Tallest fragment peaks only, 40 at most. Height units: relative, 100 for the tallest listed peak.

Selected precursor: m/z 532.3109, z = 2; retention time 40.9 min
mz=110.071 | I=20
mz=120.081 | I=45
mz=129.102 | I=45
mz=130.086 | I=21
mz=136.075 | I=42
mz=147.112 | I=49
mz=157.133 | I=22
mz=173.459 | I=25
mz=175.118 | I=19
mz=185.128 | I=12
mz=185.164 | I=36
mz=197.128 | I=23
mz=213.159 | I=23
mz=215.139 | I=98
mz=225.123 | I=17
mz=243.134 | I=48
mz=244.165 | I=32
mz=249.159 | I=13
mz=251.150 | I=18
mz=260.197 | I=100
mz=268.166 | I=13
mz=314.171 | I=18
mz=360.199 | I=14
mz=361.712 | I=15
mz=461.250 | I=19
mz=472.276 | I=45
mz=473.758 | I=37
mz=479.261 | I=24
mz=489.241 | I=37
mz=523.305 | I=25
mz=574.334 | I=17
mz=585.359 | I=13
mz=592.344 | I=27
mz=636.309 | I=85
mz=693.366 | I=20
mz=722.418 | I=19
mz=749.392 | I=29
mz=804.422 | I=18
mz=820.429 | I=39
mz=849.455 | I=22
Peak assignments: 147.11 y1; 260.20 y2; 472.28 y4; 585.36 y5; 251.15 b2; 479.26 b4; 592.34 b5; 804.42 b7; 129.10 y1-H2O; 130.09 y1-NH3; 461.25 b4-H2O; 574.33 b5-H2O; 523.31 parent-H2O 2+; 110.07 H immonium
Leading candidate: IHVELPDLK (confidence 98%)
Elemental formula: C49H82N12O14; Monoisotopic mass: 1062.6073 Da; Share of listed intensity explained: 35%; Cleavages seen: 5 of 8; Measured neutral mass: 1062.607 Da

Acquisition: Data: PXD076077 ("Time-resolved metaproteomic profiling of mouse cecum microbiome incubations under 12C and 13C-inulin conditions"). Protein cleavage by trypsin. Spectra from Orbitrap Fusion, fragmentation method HCD.